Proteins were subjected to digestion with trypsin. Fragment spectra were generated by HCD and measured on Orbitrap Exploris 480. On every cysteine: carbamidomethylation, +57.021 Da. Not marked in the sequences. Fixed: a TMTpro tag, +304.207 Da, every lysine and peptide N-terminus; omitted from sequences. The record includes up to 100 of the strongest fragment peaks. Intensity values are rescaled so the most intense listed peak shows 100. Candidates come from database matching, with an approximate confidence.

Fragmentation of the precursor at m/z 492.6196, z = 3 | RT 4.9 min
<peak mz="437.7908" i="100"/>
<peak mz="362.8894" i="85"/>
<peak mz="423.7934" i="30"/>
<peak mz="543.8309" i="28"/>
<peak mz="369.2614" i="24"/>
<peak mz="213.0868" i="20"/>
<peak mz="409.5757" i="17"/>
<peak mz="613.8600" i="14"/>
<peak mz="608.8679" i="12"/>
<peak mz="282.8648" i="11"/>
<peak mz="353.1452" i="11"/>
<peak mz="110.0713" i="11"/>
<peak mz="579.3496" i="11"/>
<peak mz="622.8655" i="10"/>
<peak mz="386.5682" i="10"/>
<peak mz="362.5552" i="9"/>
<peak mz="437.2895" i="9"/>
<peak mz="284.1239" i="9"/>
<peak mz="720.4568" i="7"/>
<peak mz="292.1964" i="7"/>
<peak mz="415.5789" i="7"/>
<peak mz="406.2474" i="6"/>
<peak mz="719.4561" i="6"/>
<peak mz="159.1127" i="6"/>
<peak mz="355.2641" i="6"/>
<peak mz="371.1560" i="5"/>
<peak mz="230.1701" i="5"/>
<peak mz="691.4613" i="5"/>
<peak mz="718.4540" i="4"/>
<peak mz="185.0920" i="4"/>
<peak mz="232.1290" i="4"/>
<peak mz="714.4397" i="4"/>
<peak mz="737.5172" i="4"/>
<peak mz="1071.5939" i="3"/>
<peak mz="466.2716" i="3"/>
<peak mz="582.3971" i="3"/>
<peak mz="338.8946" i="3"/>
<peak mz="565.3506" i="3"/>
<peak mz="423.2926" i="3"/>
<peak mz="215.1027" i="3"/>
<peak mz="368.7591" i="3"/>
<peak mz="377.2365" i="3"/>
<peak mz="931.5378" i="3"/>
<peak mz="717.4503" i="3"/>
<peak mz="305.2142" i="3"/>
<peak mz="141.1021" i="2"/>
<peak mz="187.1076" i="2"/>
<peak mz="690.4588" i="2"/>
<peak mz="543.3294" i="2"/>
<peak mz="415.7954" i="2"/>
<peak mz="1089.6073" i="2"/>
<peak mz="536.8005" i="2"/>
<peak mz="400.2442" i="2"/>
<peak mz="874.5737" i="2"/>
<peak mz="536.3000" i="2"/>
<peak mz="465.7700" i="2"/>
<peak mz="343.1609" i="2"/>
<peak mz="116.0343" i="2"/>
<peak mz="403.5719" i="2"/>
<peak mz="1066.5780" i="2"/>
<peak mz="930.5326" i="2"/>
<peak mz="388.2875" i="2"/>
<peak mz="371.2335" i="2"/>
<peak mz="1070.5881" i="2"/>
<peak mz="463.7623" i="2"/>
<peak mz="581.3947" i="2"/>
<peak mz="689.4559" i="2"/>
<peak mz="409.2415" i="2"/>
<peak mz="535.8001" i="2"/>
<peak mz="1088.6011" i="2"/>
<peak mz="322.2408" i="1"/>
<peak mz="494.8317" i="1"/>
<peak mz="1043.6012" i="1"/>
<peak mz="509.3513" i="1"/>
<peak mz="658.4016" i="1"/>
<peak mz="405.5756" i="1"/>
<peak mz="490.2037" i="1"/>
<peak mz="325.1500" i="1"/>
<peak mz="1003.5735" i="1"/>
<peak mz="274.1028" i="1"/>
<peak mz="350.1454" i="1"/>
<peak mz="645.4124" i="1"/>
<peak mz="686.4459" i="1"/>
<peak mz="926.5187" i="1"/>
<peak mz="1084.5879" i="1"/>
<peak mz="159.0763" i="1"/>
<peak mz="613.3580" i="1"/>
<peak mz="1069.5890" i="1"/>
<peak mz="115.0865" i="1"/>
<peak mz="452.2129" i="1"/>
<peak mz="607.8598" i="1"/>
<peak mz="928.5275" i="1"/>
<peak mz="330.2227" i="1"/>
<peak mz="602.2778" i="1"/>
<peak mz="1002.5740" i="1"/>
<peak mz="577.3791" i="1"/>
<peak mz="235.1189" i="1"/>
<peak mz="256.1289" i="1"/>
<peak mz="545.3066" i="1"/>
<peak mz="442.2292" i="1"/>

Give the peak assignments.
imm H at 110.0713, y1-NH3 at 116.0343, y2-NH3 at 215.1027, y2 at 232.1290, internal-DAS at 274.1028, internal-PDA at 284.1239, tag ion at 305.2142, internal-HPD at 350.1454, b1 2+ at 369.2614, internal-PDAS at 371.1560, b2 2+ at 437.7908, b4 2+ at 543.8309, b5 2+ at 579.3496, y6 at 602.2778, b6-H2O 2+ at 613.8600, b6 2+ at 622.8655, b1 at 737.5172, b2 at 874.5737

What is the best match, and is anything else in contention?
KHPDASVN - 0.90

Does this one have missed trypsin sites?
Cleavage did not occur after K1; the total is 1.

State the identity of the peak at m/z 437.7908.
What appears at m/z 437.7908 is b2 2+, namely the first 2 residues (KH), charge 2+.

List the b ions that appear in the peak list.
b1, b2, b4, b5 and b6.